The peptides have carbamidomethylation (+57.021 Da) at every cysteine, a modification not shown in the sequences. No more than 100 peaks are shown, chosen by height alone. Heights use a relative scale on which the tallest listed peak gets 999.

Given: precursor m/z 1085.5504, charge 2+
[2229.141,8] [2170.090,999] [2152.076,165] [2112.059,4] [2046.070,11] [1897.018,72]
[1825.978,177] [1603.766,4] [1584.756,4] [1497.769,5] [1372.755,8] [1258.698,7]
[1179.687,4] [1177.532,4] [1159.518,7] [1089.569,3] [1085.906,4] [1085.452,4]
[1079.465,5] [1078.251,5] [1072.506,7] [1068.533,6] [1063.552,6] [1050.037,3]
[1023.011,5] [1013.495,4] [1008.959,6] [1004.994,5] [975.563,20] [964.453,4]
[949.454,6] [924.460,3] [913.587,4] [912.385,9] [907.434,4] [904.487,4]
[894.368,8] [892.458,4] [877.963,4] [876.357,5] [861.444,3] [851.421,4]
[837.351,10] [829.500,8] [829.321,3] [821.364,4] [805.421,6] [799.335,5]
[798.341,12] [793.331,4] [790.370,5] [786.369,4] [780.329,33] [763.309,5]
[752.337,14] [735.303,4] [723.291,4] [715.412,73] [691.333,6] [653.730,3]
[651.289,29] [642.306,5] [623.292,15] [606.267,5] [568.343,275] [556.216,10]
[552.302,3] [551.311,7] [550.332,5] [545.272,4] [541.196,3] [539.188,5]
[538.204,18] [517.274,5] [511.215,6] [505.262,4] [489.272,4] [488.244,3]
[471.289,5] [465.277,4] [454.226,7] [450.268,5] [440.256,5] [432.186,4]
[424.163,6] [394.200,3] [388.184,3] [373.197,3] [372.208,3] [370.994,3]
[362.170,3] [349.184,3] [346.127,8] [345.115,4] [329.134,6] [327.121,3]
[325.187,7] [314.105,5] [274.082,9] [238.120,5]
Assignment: CP[Oxidation]APNLEGGPSVFIFPPNIK
Probability correct: 0.40
Other possibilities: -
Explained peaks: 274.082: b2, 325.187: int. PNL, 424.163: b4-H2O, 454.226: int. PNLE, 471.289: y4, 538.204: b5-H2O, 539.188: b5-NH3, 556.216: b5, 568.343: y5, 651.289: b6-H2O, 715.412: y6, 780.329: b7-H2O, 798.341: b7, 837.351: b8-H2O, 894.368: b9-H2O, 904.487: y17-H2O^2+, 912.385: b9, 975.563: y8, 1177.532: b12-H2O, 1372.755: y13, 1584.756: b15-H2O, 1825.978: y17, 1897.018: y18, 2170.090: precursor

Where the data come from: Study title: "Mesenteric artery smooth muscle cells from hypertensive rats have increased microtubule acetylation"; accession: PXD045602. The sample derives from Rattus norvegicus. Digestion: trypsin. Spectrometer: timsTOF Pro. Multiply charged fragments may be listed at their singly charged m/z, since the data were charge-deconvoluted.